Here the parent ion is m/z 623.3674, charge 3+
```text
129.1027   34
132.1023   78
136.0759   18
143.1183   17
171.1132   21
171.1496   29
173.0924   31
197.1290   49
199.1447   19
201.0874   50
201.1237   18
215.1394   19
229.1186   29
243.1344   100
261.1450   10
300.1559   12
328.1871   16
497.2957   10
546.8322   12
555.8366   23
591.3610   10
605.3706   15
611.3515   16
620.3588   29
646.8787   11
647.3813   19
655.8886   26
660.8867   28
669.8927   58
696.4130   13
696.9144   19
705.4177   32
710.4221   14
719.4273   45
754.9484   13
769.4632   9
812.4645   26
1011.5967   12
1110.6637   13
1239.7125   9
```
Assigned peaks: 132.1023 -> y1 | 143.1183 -> internal GI-CO | 171.1132 -> internal GI | 171.1496 -> internal VV-CO | 173.0924 -> internal AE-CO | 199.1447 -> internal VV | 201.0874 -> internal AE | 201.1237 -> internal ID-CO | 215.1394 -> a2 | 229.1186 -> internal ID | 243.1344 -> b2 | 261.1450 -> y2 | 300.1559 -> internal AVE | 328.1871 -> internal VEV | 497.2957 -> b9-H2O 2+ | 546.8322 -> b10-H2O 2+ | 555.8366 -> b10 2+ | 611.3515 -> b11-H2O 2+ | 620.3588 -> b11 2+ | 660.8867 -> b12-H2O 2+ | 669.8927 -> b12 2+ | 710.4221 -> b13-H2O 2+ | 719.4273 -> b13 2+ | 812.4645 -> b7 | 1011.5967 -> b9 | 1110.6637 -> b10 | 1239.7125 -> b11
Call: EIKRGIDKAVEVVVAEL
Estimated confidence: 0.99
Precursor mass error: +1.3 ppm
Backbone bonds with an ion: 9 of 16
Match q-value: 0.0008
Measured neutral mass: 1867.080 Da
Cleavage: one end was not made by the enzyme
Order taken from the database: E1-I2, K3-D7, K8-A9, V14-A15

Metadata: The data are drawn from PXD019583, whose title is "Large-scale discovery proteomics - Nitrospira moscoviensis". Organism(s): Nitrospira moscoviensis. Conditions of this sample: strain: M-1; genome: NZ_CP011801.1; material: cells; medium: NOB mineral salts medium with nitrite; setting: membrane bioreactor, steady state; extract: membrane protein fraction (DDM solubilised). Proteins were subjected to digestion with chymotrypsin. Spectra were acquired on Q Exactive.